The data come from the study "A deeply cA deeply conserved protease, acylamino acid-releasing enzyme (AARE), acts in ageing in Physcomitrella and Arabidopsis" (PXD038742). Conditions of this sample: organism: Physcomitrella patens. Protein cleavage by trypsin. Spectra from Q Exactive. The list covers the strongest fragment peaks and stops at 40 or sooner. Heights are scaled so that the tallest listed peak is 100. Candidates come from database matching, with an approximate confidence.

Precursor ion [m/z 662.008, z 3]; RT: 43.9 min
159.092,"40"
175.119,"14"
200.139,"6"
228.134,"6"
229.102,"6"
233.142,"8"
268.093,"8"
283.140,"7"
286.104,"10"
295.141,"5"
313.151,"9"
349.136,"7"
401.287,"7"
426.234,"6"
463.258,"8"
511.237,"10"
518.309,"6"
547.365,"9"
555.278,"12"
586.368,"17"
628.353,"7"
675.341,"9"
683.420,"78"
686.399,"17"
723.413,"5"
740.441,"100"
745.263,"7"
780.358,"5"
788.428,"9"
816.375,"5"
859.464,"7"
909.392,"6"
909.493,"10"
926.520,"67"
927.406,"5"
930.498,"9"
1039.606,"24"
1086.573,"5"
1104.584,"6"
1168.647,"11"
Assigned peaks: 175.119 [y1] | 401.287 [y3] | 586.368 [y5] | 683.420 [y6] | 740.441 [y7] | 926.520 [y8] | 1039.606 [y9] | 1168.647 [y10] | 816.375 [b8] | 723.413 [y7-17] | 909.493 [y8-17] | 788.428 [y14-18^2] | 286.104 [b3-18] | 927.406 [b9-18] | 200.139 [internal NL-28] | 228.134 [internal NL] | 283.140 [internal PGQ] | 295.141 [internal PTN-18] | 313.151 [internal PTN] | 426.234 [internal PTNL] | 555.278 [internal PTNLE] | 159.092 [imm. W]
Plausible peptides: {"DSTSPTNLEIWGPGQLLR": "probable, 90%"}
Calculated mass: 1983.0062 Da
Explained intensity: 76%
Cleavages seen: 8 of 17
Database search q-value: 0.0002
Neutral mass: 1983.002 Da